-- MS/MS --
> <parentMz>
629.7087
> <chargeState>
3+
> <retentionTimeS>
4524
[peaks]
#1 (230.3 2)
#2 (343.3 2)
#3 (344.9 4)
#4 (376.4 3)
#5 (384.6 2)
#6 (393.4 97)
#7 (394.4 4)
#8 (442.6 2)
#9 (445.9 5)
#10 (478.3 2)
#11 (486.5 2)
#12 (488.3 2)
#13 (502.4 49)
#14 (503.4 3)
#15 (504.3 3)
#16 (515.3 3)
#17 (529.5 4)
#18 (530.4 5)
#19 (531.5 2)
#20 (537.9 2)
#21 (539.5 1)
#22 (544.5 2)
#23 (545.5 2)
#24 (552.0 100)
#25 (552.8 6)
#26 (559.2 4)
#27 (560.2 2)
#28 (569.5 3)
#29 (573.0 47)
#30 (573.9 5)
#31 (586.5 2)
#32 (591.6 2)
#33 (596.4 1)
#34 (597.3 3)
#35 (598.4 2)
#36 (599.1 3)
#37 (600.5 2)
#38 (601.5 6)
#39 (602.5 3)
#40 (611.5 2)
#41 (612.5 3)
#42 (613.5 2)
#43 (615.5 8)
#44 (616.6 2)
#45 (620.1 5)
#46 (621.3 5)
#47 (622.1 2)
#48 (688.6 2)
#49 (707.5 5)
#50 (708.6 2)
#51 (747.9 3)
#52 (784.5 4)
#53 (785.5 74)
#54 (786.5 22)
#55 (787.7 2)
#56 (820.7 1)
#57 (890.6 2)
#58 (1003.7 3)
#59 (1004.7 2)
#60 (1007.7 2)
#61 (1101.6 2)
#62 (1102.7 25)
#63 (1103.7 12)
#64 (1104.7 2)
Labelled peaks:
  344.9 y4^2+
  376.4 y1
  393.4 y5^2+
  445.9 b6^2+
  486.5 y2-18
  488.3 a3
  502.4 b7^2+
  504.3 y2
  552.0 b8^2+
  600.5 b9^2+
  615.5 b4
  616.6 b4 isotope
  688.6 y4
  785.5 y5
  786.5 y5 isotope
  890.6 b6
  1003.7 b7
  1004.7 b7 isotope
  1102.7 b8
  1103.7 b8 isotope
Best match: (tmt)-GQTVFQLVPPSQK(tmt) - firm, 99%
Mods: a TMT 6/10/11-plex tag on the N-terminus and a TMT 6/10/11-plex tag on K13 | Formula: C81[13C]8H145N19[15N]2O23 | Mass error: +0.6 ppm | Measured neutral mass: 1886.104 Da | Order not shown by the fragments: G1-V4, F5-Q6, P10-S11

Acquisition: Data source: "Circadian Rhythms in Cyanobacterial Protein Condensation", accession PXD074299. Source species: Synechococcus elongatus PCC 7942 = FACHB-805. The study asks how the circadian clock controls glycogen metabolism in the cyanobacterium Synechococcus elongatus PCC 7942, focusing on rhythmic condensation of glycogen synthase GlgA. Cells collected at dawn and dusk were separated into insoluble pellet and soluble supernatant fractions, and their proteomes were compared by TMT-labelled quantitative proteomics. The sample: strain: PCC 7942; time: dusk; extract: insoluble pellet fraction. Digestion of the proteins employed trypsin. Note that the data were acquired on Orbitrap Fusion Lumos with CID fragmentation. Fragment m/z values are accurate only to about 0.5.